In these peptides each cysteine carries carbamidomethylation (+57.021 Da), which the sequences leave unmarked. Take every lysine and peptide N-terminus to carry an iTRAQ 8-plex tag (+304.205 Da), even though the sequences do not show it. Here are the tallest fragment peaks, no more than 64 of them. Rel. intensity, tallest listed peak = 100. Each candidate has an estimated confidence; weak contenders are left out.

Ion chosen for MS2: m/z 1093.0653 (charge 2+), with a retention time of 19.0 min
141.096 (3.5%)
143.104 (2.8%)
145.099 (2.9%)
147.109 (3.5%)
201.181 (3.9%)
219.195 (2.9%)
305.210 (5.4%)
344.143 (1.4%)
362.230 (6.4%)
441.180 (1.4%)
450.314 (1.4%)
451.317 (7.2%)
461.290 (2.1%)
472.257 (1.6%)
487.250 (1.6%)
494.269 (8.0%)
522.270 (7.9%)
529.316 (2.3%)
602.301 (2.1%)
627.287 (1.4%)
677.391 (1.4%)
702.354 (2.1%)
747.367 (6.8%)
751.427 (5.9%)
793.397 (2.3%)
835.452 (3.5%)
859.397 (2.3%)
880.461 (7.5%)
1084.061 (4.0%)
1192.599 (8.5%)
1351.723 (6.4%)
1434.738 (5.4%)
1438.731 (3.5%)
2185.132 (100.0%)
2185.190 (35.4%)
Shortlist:
1) GCPQSPFNIEGNEK [near certain]
PTMs: only the fixed ones; Chemical formula: C80[13C]14H149N25[15N]2O30S; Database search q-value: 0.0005; Protein: Serine protease (Ahy_B05g079241, A0A444Z9A2); Residues: 470-483; Taxon: Arachis hypogaea; Measured neutral mass: 2184.116 Da; Order not shown by the fragments: P3-Q4, P6-I9, G11-E13
Marked peaks:
141.096 (3.5%) = n/a
143.104 (2.8%) = n/a
145.099 (2.9%) = n/a
147.109 (3.5%) = n/a
201.181 (3.9%) = n/a
219.195 (2.9%) = n/a
305.210 (5.4%) = whole tag
344.143 (1.4%) = n/a
362.230 (6.4%) = b1
441.180 (1.4%) = n/a
450.314 (1.4%) = n/a
451.317 (7.2%) = y1
461.290 (2.1%) = n/a
472.257 (1.6%) = n/a
487.250 (1.6%) = n/a
494.269 (8.0%) = a2
522.270 (7.9%) = b2
529.316 (2.3%) = n/a
602.301 (2.1%) = n/a
627.287 (1.4%) = n/a
677.391 (1.4%) = n/a
702.354 (2.1%) = n/a
747.367 (6.8%) = b4
751.427 (5.9%) = y4
793.397 (2.3%) = n/a
835.452 (3.5%) = n/a
859.397 (2.3%) = n/a
880.461 (7.5%) = y5
1084.061 (4.0%) = precursor-H2O 2+
1192.599 (8.5%) = n/a
1351.723 (6.4%) = y9
1434.738 (5.4%) = n/a
1438.731 (3.5%) = y10
2185.132 (100.0%) = n/a
2185.190 (35.4%) = n/a

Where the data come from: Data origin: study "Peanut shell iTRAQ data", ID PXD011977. The sample under study is from Arachis hypogaea. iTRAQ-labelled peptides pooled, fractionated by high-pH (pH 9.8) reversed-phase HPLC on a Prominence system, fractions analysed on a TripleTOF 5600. Conditions of this sample: run type: fraction series; material: shell; extract: high-pH reversed-phase peptide fraction; itraq channels: mixed treatment conditions. Digestion of the proteins employed trypsin. Instrument = TripleTOF 5600.